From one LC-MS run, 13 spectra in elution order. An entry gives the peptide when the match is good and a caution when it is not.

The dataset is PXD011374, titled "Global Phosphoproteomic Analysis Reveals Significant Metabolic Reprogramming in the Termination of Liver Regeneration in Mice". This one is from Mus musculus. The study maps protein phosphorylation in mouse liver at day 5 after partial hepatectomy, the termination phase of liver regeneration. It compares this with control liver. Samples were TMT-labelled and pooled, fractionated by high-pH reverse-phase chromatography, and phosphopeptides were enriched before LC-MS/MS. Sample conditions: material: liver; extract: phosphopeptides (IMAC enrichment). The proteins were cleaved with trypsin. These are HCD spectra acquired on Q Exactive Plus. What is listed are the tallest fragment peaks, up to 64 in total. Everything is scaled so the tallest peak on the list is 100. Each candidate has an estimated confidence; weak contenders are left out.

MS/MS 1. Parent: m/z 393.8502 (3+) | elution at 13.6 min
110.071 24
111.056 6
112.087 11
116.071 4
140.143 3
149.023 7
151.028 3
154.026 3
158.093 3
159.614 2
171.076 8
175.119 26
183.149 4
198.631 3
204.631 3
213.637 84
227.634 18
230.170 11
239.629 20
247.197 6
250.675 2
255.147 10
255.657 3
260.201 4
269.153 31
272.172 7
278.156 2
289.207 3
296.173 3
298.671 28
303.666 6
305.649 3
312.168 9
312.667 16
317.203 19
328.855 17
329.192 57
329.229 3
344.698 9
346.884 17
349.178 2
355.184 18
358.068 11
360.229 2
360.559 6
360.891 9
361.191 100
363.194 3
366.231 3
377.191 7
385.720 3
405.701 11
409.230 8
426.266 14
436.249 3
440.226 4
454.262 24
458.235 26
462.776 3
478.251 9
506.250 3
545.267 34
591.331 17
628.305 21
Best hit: [+229.1629]-SHT[+79.9663]SEGPR
Estimated probability: 95%
Chemical formula: C42[13C]4H76N14[15N]O19P | Calculated mass: 1178.5284 Da | Taxon: Mus musculus | Neutral mass: 1178.529 Da
Interpreted peaks: H immonium = 110.07; R-NH3 immonium = 112.09; y1-NH3 = 158.09; y1 = 175.12; b2++ = 227.63; whole tag = 230.17; y2-NH3 = 255.15; b3-H3PO4++ = 269.15; y2 = 272.17; a1 = 289.21; y3-NH3 = 312.17; b4-H3PO4++ = 312.67; b1 = 317.20; y3 = 329.19; precursor-H3PO4+++ = 361.19; b5-H3PO4++ = 377.19; b6-H3PO4++ = 405.70; a2 = 426.27; b2-H2O = 436.25; y4-H2O = 440.23; b2 = 454.26; y4 = 458.24; y5 = 545.27; y6-H3PO4 = 628.31

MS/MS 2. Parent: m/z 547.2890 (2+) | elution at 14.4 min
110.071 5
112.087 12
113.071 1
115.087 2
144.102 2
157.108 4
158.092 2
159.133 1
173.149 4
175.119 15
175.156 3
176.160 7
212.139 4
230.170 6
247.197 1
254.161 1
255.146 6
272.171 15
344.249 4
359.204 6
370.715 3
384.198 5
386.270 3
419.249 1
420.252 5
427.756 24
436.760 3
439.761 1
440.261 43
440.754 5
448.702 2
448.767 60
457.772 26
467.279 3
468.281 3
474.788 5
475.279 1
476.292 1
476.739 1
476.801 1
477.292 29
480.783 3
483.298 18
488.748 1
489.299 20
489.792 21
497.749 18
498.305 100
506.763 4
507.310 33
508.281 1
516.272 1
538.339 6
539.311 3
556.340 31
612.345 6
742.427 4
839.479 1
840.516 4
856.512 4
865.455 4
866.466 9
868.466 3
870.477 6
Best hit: [+229.1629]-RST[+79.9663]PAPR
Estimated probability: 75%
Lower-ranked matches: [+229.1629]-RS[+79.9663]TPAPR [20%]
The fragments leave the site open.
Taxon: Mus musculus | Neutral mass: 1092.563 Da
Interpreted peaks (top candidate): R-NH3 immonium = 112.09; y1-H2O = 157.11; y1-NH3 = 158.09; y1 = 175.12; whole tag = 230.17; y2-H2O = 254.16; y2-NH3 = 255.15; y2 = 272.17; b1 = 386.27; y4 = 440.26; precursor-H3PO4++ = 498.31; b3-H3PO4 = 556.34

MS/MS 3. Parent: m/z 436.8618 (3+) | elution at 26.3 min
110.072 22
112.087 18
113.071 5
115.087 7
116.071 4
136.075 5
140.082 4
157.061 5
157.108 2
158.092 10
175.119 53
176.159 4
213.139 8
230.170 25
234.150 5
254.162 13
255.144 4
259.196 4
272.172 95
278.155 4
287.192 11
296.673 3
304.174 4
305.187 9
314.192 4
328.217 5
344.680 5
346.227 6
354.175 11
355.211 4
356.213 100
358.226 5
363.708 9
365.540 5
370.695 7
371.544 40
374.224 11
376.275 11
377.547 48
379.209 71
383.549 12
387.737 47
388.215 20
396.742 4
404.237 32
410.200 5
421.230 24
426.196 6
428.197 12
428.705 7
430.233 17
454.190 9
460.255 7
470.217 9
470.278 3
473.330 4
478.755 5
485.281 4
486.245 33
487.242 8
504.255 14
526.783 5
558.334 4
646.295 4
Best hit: [+229.1629]-GS[+79.9663]PRYS[+79.9663]PR
Estimated probability: 99%
Chemical formula: C47[13C]4H84N15[15N]O20P2 | Calculated mass: 1307.5628 Da | Taxon: Mus musculus | Neutral mass: 1307.564 Da
Interpreted peaks: R-NH3 immonium = 112.09; Y immonium = 136.08; y1-H2O = 157.11; y1-NH3 = 158.09; y1 = 175.12; whole tag = 230.17; y2-H2O = 254.16; y2-NH3 = 255.14; a1 = 259.20; y2 = 272.17; b1 = 287.19; b4-H3PO4++ = 305.19; b4++ = 354.18; b2-H3PO4 = 356.21; y6-H3PO4++ = 379.21; a2 = 426.20; y6++ = 428.20; b2 = 454.19; b6-H3PO4++ = 470.22; y4-H3PO4 = 504.26

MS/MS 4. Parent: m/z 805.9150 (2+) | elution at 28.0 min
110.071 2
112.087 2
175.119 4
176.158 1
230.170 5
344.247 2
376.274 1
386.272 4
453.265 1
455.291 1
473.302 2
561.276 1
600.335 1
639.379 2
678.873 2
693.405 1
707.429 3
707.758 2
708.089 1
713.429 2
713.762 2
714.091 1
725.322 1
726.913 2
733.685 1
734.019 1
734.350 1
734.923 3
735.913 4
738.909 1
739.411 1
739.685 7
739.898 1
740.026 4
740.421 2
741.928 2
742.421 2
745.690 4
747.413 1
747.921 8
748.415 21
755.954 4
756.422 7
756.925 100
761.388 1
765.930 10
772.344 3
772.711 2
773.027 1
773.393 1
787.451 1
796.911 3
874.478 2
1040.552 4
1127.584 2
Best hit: [+229.1629]-RSPS[+79.9663]IVTSNQGR
Estimated probability: 85%
Lower-ranked matches: [+229.1629]-RS[+79.9663]PSIVTSNQGR [15%]
The fragments leave the site open.
Chemical formula: C60[13C]4H113N21[15N]O24P | Calculated mass: 1609.8140 Da | Taxon: Mus musculus | Neutral mass: 1609.815 Da
Interpreted peaks (top candidate): R-NH3 immonium = 112.09; y1 = 175.12; whole tag = 230.17; b1 = 386.27; b2-H2O = 455.29; b2 = 473.30; y5 = 561.28; b4-H3PO4 = 639.38; precursor-H3PO4++ = 756.93; y7 = 761.39; precursor-H2O++ = 796.91; y8 = 874.48; y10-H3PO4 = 1040.55; y11-H3PO4 = 1127.58

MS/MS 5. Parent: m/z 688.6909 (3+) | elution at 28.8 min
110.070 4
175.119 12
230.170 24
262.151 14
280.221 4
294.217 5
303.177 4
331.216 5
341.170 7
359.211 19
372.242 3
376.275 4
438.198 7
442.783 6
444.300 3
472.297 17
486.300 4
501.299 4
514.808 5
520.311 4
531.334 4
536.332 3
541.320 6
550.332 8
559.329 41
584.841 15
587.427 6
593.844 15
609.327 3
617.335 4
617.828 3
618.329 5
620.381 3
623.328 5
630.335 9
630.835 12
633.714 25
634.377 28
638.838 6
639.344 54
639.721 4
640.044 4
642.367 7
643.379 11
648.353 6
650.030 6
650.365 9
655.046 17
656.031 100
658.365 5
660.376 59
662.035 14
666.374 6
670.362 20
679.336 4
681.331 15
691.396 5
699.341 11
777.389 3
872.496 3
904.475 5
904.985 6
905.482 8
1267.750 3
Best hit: [+229.1629]-K[+229.1629]PAESGAS[+79.9663]VPPQDSR
Estimated probability: 95%
Lower-ranked matches: [+229.1629]-K[+229.1629]PAESGASVPPQDS[+79.9663]R [5%]
The fragments leave the site open.
Chemical formula: C79[13C]8H145N22[15N]2O31P | Calculated mass: 2063.0454 Da | Taxon: Mus musculus | Neutral mass: 2063.051 Da
Interpreted peaks (top candidate): y1 = 175.12; whole tag = 230.17; y2 = 262.15; b1++ = 294.22; y6-H2O++ = 341.17; int(PPQD) = 438.20; b4++ = 442.78; b5++ = 486.30; b6++ = 514.81; b7-H2O++ = 541.32; b7++ = 550.33; b8-H3PO4++ = 584.84; b1 = 587.43; b9-H3PO4++ = 634.38; precursor-H3PO4+++ = 656.03; y6-H2O = 681.33; y6 = 699.34; b9-H3PO4 = 1267.75

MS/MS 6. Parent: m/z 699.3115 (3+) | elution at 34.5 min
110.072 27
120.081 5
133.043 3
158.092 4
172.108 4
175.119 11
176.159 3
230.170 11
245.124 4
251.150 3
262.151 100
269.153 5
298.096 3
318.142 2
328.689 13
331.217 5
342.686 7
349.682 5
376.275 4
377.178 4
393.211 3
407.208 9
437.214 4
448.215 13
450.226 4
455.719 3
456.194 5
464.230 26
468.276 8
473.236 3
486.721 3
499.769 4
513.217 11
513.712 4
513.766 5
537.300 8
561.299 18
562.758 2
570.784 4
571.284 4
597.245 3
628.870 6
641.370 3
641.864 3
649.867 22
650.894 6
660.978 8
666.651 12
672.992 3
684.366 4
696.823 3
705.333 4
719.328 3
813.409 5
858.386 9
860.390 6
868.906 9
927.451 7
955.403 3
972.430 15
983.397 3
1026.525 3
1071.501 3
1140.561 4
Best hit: [+229.1629]-THS[+79.9663]FENVNC[+57.0215]HLADSR
Estimated probability: 99%
Chemical formula: C81[13C]4H132N26[15N]O31PS | Calculated mass: 2094.9145 Da | Taxon: Mus musculus | Neutral mass: 2094.913 Da
Interpreted peaks: H immonium = 110.07; F immonium = 120.08; C(cam) immonium = 133.04; y1-NH3 = 158.09; y1 = 175.12; whole tag = 230.17; y2-NH3 = 245.12; int(HL) = 251.15; y2 = 262.15; b3-H3PO4++ = 269.15; int(C[+57.0215]H) = 298.10; b3++ = 318.14; b1 = 331.22; b4-H3PO4++ = 342.69; y6++ = 349.68; y3 = 377.18; b5-H3PO4++ = 407.21; int(HLAD) = 437.21; y4 = 448.22; b5++ = 456.19; b6-H3PO4++ = 464.23; b2 = 468.28; y8++ = 486.72; b6++ = 513.22; b7-H3PO4++ = 513.77; b3-H3PO4 = 537.30; y5 = 561.30; b7++ = 562.76; b8-H3PO4++ = 570.78; b8-H3PO4++ isotope = 571.28; precursor-H3PO4+++ = 666.65; b4-H3PO4 = 684.37; b10-H3PO4++ = 719.33; b5-H3PO4 = 813.41; y7 = 858.39; b13-H3PO4++ = 868.91; b6-H3PO4 = 927.45; y8-NH3 = 955.40; y8 = 972.43; b7-H3PO4 = 1026.53; y9 = 1071.50; b8-H3PO4 = 1140.56

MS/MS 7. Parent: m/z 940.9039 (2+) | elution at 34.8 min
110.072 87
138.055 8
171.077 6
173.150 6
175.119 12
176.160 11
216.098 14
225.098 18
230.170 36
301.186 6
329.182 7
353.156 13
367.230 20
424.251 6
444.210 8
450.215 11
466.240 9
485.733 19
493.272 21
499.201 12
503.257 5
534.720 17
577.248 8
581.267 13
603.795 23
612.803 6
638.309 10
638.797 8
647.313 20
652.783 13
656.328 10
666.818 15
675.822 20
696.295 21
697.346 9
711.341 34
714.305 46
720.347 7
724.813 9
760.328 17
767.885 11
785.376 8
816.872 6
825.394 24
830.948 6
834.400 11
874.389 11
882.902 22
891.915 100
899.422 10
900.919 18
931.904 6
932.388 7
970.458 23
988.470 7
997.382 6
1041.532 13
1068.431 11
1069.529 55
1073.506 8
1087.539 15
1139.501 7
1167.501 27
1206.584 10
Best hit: [+229.1629]-HGS[+79.9663]YENAVHSGALDD
Estimated probability: 99%
Chemical formula: C73[13C]4H115N21[15N]O31P | Calculated mass: 1879.7941 Da | Taxon: Mus musculus | Neutral mass: 1879.793 Da
Interpreted peaks: H immonium = 110.07; int(SGA) = 216.10; int(HS) = 225.10; whole tag = 230.17; int(SGAL) = 329.18; int(HSGA) = 353.16; b1 = 367.23; b2 = 424.25; b7-H3PO4++ = 485.73; b3-H3PO4 = 493.27; b7++ = 534.72; y6 = 577.25; b9-H3PO4++ = 603.80; b10-H3PO4++ = 647.31; b9++ = 652.78; b4-H3PO4 = 656.33; b11-H3PO4++ = 675.82; b10++ = 696.30; b12-H3PO4++ = 711.34; y7 = 714.31; b11++ = 724.81; b12++ = 760.33; b13-H3PO4++ = 767.89; b5-H3PO4 = 785.38; b13++ = 816.87; b14-H3PO4++ = 825.39; b14++ = 874.39; precursor-H3PO4++ = 891.92; b6-H3PO4 = 899.42; precursor-H2O++ = 931.90; precursor-NH3++ = 932.39; b7-H3PO4 = 970.46; b6 = 997.38; b7 = 1068.43; b8-H3PO4 = 1069.53; a8 = 1139.50; b8 = 1167.50; b9-H3PO4 = 1206.58

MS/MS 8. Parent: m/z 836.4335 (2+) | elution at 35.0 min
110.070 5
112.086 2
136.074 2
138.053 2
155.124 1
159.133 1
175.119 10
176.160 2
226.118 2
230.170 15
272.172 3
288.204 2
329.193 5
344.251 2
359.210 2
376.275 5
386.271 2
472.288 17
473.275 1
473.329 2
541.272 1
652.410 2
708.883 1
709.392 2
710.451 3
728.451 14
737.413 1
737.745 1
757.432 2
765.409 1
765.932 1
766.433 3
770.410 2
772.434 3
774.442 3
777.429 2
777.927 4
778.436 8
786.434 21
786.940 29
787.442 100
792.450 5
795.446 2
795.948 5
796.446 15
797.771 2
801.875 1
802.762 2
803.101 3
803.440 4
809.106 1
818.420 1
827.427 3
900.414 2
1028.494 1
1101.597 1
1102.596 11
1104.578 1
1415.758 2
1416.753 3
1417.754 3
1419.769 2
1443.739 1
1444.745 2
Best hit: [+229.1629]-EMEK[+229.1629]GS[+79.9663]PSLR
Estimated probability: 90%
Chemical formula: C62[13C]8H121N16[15N]2O24PS | Calculated mass: 1670.8469 Da | Taxon: Mus musculus | Neutral mass: 1670.852 Da
Interpreted peaks: R-NH3 immonium = 112.09; y1 = 175.12; whole tag = 230.17; y2 = 288.20; b1 = 359.21; y4 = 472.29; precursor-H3PO4++ = 787.44; precursor-H2O++ = 827.43; b6-H3PO4 = 1102.60

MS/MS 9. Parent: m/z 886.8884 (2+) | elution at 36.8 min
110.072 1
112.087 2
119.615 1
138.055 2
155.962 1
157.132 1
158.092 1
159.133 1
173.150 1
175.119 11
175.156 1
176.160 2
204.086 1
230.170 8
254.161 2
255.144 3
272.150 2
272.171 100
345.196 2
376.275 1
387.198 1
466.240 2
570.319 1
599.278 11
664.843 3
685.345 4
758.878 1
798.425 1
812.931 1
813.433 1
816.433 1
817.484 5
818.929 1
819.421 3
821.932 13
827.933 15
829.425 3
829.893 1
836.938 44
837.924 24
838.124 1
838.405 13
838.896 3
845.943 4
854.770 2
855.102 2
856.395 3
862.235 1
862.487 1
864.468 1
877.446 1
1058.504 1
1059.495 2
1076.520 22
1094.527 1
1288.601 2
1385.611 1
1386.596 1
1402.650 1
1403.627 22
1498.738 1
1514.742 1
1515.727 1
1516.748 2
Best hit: [+229.1629]-S[+79.9663]RDDLYDPDDPR
Estimated probability: 99%
Chemical formula: C68[13C]4H111N19[15N]O30P | Calculated mass: 1771.7617 Da | Taxon: Mus musculus | Neutral mass: 1771.762 Da
Interpreted peaks: R-NH3 immonium = 112.09; y1-NH3 = 158.09; y1 = 175.12; whole tag = 230.17; y2-H2O = 254.16; y2-NH3 = 255.14; y2 = 272.17; y3 = 387.20; b3-H3PO4 = 570.32; y5 = 599.28; b4-H3PO4 = 685.35; b5-H3PO4 = 798.43; b7-H3PO4 = 1076.52; b9-H3PO4 = 1288.60; b10-H3PO4 = 1403.63

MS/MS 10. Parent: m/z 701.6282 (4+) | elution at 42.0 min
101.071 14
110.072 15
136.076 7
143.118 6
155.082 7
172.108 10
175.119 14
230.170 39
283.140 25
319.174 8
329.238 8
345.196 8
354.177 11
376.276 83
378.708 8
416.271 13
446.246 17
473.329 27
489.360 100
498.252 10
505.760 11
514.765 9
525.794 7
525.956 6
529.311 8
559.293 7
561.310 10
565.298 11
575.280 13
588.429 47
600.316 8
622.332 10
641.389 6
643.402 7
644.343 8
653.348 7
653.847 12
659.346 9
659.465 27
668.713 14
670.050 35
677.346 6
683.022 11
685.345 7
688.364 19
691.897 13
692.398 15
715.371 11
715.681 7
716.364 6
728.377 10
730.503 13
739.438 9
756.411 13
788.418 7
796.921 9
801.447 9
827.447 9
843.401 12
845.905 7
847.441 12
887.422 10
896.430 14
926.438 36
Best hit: [+229.1629]-DTPGQDT[+79.9663]PPK[+229.1629]DTPGQAAVLK[+229.1629]
Estimated probability: 98%
Chemical formula: C111[13C]12H203N27[15N]3O41P | Calculated mass: 2802.4773 Da | Taxon: Mus musculus | Neutral mass: 2802.484 Da
Interpreted peaks: Q immonium = 101.07; int(PG) = 155.08; whole tag = 230.17; int(PGQ) = 283.14; b1 = 345.20; int(PGQA) = 354.18; y1 = 376.28; b2 = 446.25; y2 = 489.36; y3 = 588.43; b4 = 600.32; y4 = 659.47; b5 = 728.38; y5 = 730.50; b11-H3PO4++ = 796.92; b6 = 843.40; b11++ = 845.91; b12-H3PO4++ = 847.44; b12-H2O++ = 887.42; b12++ = 896.43; b7-H3PO4 = 926.44

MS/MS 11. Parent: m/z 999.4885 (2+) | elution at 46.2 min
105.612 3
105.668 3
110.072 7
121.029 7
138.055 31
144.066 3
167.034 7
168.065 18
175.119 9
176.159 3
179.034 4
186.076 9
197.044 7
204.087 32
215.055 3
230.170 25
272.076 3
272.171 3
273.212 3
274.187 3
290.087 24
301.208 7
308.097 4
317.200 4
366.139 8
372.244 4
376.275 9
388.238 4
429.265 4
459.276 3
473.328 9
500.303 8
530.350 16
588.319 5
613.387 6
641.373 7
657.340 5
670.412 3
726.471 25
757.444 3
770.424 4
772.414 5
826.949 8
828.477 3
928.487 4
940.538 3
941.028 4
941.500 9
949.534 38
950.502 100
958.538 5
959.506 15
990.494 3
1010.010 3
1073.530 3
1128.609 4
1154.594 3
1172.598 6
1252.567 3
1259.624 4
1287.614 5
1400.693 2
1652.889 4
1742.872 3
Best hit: [+229.1629]-AAGALGSAS[+79.9663]SGSMPNLAAR
Estimated probability: 35%
Lower-ranked matches: [+229.1629]-AAGALGSASS[+79.9663]GSMPNLAAR [30%]; [+229.1629]-AAGALGSASSGS[+79.9663]MPNLAAR [30%]
The fragments leave the site open.
Taxon: Mus musculus | Neutral mass: 1996.962 Da
Interpreted peaks (top candidate): y1 = 175.12; whole tag = 230.17; a1 = 273.21; b1 = 301.21; b2 = 372.24; b3 = 429.27; b4 = 500.30; b5 = 613.39; y6 = 641.37; b6 = 670.41; b7 = 757.44; y7 = 772.41; b8 = 828.48; precursor-H3PO4++ = 950.50; b13-H3PO4 = 1259.62; y14-H3PO4 = 1287.61; y15-H3PO4 = 1400.69

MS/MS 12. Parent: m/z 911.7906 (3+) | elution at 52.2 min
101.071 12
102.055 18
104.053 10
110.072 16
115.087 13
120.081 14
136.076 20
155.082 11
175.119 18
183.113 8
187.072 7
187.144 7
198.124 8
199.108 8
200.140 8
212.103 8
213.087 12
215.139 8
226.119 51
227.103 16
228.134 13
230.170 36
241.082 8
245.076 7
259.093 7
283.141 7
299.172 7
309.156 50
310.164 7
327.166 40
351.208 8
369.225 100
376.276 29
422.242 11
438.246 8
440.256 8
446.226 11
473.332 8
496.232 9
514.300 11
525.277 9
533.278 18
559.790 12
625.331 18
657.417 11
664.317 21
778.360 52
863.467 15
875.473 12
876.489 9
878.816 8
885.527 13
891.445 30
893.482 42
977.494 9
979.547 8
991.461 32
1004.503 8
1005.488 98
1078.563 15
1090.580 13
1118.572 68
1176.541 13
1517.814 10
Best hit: [+229.1629]-DSTMNLNIPQTLGQPGLTSS[+79.9663]PPR
Estimated probability: 95%
Chemical formula: C110[13C]4H191N31[15N]O41PS | Calculated mass: 2732.3407 Da | Taxon: Mus musculus | Neutral mass: 2732.350 Da
Interpreted peaks: Q immonium = 101.07; M immonium = 104.05; int(PG) = 155.08; y1 = 175.12; int(TL-CO) = 187.14; int(PQ-CO) = 198.12; int(NL-CO) = 200.14; int(TL) = 215.14; int(PQ) = 226.12; int(NL) = 228.13; whole tag = 230.17; int(GQP) = 283.14; int(LGQ) = 299.17; int(PQT-H2O) = 309.16; int(PQT) = 327.17; y3 = 369.23; y4-H3PO4 = 438.25; y9++ = 496.23; y5-H3PO4 = 525.28; b3 = 533.28; int(PQTLGQ) = 625.33; b4 = 664.32; b5 = 778.36; b6 = 891.45; y9-H3PO4 = 893.48; a7 = 977.49; y9 = 991.46; b7 = 1005.49; y11-H3PO4 = 1078.56; a8 = 1090.58; b8 = 1118.57; y11 = 1176.54; y15-H3PO4 = 1517.81

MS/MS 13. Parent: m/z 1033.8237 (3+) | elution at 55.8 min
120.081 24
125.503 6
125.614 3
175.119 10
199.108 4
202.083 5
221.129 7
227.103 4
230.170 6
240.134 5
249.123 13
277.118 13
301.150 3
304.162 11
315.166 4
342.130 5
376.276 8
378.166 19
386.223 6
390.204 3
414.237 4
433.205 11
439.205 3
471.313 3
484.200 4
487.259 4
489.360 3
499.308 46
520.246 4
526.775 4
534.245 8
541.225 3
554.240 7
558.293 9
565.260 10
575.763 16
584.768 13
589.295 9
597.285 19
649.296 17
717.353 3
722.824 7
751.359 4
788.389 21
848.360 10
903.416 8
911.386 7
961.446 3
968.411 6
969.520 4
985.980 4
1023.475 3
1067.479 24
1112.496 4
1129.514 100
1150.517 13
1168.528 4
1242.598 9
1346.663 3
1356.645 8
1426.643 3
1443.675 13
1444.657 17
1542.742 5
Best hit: [+229.1629]-SS[+79.9663]IPGC[+57.0215]GVTFEIVSNIPEDAQGVEER
Estimated probability: 70%
Lower-ranked matches: [+229.1629]-S[+79.9663]SIPGC[+57.0215]GVTFEIVSNIPEDAQGVEER [30%]
The fragments leave the site open.
Taxon: Mus musculus | Neutral mass: 3098.449 Da
Interpreted peaks (top candidate): F immonium = 120.08; y1 = 175.12; int(PE-CO) = 199.11; int(SN) = 202.08; int(TF-CO) = 221.13; int(PE) = 227.10; whole tag = 230.17; int(TF) = 249.12; int(FE) = 277.12; int(VSN) = 301.15; y2 = 304.16; int(SNI) = 315.17; int(PED) = 342.13; int(TFE) = 378.17; b2-H3PO4 = 386.22; int(FEI) = 390.20; int(IVSN) = 414.24; y3 = 433.21; b2 = 484.20; b3-H3PO4 = 499.31; int(PEDAQ) = 541.23; y10++ = 565.26; y5 = 589.30; b3 = 597.29; y6 = 717.35; b5 = 751.36; y7 = 788.39; y8 = 903.42; b6 = 911.39; b7 = 968.41; b8 = 1067.48; y10-NH3 = 1112.50; y10 = 1129.51; b9-H2O = 1150.52; b9 = 1168.53; y11 = 1242.60; b11-H3PO4 = 1346.66; y12 = 1356.65; y13 = 1443.68; y14 = 1542.74